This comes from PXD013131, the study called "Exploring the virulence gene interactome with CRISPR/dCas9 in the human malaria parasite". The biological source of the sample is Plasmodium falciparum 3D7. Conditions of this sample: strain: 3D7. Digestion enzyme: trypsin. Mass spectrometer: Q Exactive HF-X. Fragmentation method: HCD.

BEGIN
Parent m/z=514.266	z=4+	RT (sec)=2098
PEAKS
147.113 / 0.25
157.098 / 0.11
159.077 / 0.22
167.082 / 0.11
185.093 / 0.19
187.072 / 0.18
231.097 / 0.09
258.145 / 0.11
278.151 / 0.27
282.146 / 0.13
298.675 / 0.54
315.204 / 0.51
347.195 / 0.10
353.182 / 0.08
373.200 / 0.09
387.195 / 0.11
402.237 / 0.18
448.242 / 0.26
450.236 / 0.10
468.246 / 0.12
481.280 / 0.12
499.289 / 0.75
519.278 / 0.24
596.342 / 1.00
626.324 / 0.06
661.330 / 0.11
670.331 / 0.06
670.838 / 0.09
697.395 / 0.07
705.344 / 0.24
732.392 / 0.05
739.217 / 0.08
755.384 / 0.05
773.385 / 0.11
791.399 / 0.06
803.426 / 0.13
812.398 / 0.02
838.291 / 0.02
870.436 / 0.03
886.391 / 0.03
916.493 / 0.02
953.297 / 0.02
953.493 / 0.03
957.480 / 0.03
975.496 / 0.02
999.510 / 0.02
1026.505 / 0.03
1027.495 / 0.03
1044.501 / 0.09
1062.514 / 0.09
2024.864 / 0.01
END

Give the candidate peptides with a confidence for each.
1. EEKEKFPSSPPTTPPSPAK, 0.99

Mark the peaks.
147.113: y1, 185.093: b3-H2O²⁺, 231.097: a2, 258.145: int EK, 282.146: int SPP, 298.675: y6²⁺, 315.204: y3, 353.182: int PSPA, 402.237: y4, 450.236: int PPSPA, 481.280: y5-H2O, 499.289: y5, 596.342: y6, 670.331: b12-H2O²⁺, 670.838: b12-H2O²⁺ iso1, 697.395: y7, 773.385: b6-H2O, 791.399: b6, 870.436: b16²⁺, 957.480: b8-H2O, 1044.501: b9-H2O, 1062.514: b9

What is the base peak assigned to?
At m/z 596.342 the ion is y6, which denotes the last 6 residues (PPSPAK), charge 1+.